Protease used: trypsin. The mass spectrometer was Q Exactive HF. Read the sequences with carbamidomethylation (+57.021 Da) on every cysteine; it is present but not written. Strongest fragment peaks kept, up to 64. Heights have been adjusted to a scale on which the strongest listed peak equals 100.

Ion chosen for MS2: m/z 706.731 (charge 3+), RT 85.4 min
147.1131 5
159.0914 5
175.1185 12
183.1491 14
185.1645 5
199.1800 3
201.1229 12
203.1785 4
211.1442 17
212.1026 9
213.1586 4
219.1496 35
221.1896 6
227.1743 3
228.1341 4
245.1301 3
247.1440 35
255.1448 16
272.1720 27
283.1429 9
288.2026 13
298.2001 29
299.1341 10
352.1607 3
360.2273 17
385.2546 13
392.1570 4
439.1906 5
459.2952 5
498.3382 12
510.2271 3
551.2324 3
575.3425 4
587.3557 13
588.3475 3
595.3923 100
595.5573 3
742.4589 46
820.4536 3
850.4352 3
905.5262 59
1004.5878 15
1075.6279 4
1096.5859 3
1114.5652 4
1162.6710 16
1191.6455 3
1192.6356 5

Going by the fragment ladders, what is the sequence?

Precursor m/z 706.731 at 3+ works out to 2117.171 Da neutral mass.

y ions, from the C-terminus, starting at water plus a proton (19.018):
y1 175.1185: +156.1007 = R
y2 272.1720: +97.0535 = P
y3 385.2546: +113.0826 = L/I
y4 498.3382: +113.0836 = L/I
y5 595.3923: +97.0541 = P
y6 742.4589: +147.0666 = F
y7 905.5262: +163.0673 = Y
y8 1004.5878: +99.0616 = V
y9 1075.6279: +71.0401 = A
What remains between the final y ion and the whole peptide (MH+)? 1042.55 = a gap of unknown composition

The b ions, taken from the N-terminus, build up from a proton (1.007):
b2 247.1440: +246.1367 = a gap that fits F + V (order open)
b3 360.2273: +113.0833 = L/I
b4 459.2952: +99.0679 = V
b5 587.3557: +128.0605 = Q

Across the two ladders, b 587.3557 to the complement of y 1075.6279: 456.20 = a gap of unknown composition

That gives {246.1367}LVQ{456.20}AVYFPLLPR; these steps do not settle the rest. Mass does not tell L from I, so L stands for either.

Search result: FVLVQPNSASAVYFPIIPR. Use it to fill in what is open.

FV weighs 246.137, for the gap of 246.1367.
PNSAS weighs 456.197, for the gap of 456.20.
Its calculated mass is 2117.167 Da, and the precursor gives 2117.171.

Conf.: very high, 99%
Fragment ions: 175.12: y1, 183.15: int. PI-CO, 185.16: int. VL-CO, 199.18: int. II-CO, 211.14: int. PI, 212.10: int. PN, 213.16: int. VL, 219.15: a2, 227.17: int. II, 228.13: int. VQ, 245.13: int. FP, 247.14: b2, 255.14: y2-NH3, 272.17: y2, 298.20: y5++, 299.13: int. PNS, 360.23: b3, 385.25: y3, 459.30: b4, 498.34: y4, 587.36: b5, 595.39: y5, 742.46: y6, 905.53: y7, 1004.59: y8, 1075.63: y9, 1096.59: b11-H2O